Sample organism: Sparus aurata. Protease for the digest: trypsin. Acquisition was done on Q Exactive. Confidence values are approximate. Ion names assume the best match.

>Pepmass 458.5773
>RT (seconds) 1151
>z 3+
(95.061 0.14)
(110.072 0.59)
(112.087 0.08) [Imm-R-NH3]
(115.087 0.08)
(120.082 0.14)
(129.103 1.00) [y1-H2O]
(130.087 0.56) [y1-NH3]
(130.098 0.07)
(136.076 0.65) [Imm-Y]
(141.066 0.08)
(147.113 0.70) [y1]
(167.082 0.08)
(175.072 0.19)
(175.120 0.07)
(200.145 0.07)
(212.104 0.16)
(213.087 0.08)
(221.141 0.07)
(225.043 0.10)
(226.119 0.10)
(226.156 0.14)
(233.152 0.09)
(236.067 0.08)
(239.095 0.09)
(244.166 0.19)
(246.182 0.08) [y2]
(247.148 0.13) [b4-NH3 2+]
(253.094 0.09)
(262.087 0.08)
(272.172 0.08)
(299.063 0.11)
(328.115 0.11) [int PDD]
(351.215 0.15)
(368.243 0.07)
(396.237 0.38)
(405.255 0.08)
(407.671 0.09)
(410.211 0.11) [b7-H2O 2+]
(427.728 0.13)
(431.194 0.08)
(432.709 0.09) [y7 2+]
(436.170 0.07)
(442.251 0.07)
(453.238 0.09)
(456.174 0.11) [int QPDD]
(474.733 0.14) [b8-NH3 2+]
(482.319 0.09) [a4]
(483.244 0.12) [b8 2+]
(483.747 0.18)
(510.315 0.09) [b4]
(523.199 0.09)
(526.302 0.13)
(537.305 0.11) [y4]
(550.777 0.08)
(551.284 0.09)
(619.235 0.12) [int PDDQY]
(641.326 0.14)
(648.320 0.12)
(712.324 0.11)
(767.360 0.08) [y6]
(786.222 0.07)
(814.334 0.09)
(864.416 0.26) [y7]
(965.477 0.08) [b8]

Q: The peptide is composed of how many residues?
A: Residues: 11.

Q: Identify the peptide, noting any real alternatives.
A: RKPQPDDQYVK
Estimated confidence: very high